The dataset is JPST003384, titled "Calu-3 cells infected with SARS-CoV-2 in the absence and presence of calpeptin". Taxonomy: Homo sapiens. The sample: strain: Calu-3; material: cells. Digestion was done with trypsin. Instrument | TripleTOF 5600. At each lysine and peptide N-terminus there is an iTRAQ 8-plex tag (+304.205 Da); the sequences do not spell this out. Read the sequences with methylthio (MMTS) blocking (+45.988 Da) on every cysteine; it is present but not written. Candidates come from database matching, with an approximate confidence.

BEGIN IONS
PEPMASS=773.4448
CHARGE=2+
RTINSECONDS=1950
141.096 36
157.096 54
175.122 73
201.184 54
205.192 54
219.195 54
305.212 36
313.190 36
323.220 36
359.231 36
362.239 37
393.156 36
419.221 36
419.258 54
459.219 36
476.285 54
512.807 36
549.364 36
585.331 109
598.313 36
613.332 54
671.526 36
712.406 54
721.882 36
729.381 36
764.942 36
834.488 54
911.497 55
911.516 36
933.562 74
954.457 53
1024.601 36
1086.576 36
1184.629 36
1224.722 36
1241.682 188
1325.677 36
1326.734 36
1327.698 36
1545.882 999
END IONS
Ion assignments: y1 175.122, int. AQI 313.190, b1 362.239, b2 419.258, b3 476.285, b8++ 512.807, b9-H2O++ 585.331, b4 613.332, b5 712.406, precursor-NH3++ 764.942, y7 834.488, b7 911.497, y8 933.562, b8 1024.601, b10-NH3 1241.682
Putative peptide: GGGHVAQIYAIR - 99%
Mods: only the fixed ones
Elemental formula: C62[13C]7H112N21[15N]O18
Monoisotopic mass: 1544.8730 Da
Share of listed intensity explained: 33%
Cleavages seen: 8 of 11
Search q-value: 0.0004
Organism: Homo sapiens
Neutral mass: 1544.875 Da
Stretches of unproven order: A6-Q7, Y9-I11